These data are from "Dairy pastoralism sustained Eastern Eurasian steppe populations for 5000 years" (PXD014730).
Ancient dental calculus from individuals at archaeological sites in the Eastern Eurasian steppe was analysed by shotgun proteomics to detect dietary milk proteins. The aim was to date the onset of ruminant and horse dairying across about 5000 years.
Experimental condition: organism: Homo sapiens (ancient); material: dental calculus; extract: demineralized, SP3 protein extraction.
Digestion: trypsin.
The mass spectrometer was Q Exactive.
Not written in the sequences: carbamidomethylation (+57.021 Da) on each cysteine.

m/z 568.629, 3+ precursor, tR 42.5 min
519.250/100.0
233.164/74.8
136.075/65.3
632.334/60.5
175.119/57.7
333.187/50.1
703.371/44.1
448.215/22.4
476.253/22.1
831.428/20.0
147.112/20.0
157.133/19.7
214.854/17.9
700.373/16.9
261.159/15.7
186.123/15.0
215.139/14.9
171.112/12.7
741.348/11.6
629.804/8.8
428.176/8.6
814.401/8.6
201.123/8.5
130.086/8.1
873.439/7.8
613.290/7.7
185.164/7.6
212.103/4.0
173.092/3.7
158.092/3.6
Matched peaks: 175.119 = y1+; 333.187 = y3+; 448.215 = y4+; 519.250 = y5+; 632.334 = y6+; 703.371 = y7+; 831.428 = y8+; 629.804 = y12++; 261.159 = b2+; 873.439 = b8+; 158.092 = y1-NH3+; 814.401 = y8-NH3+; 233.164 = a2+; 171.112 = internal LG; 186.123 = internal GK; 212.103 = internal PN; 428.176 = internal PNTD
Rank 1: FLGKPNTDQAIADSAR [confident]
Monoisotopic mass: 1702.8638 Da | Backbone bonds with an ion: 9 of 15 | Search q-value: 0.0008 | Stretches of unproven order: F1-L2, G3-K4, P5-D8, S14-A15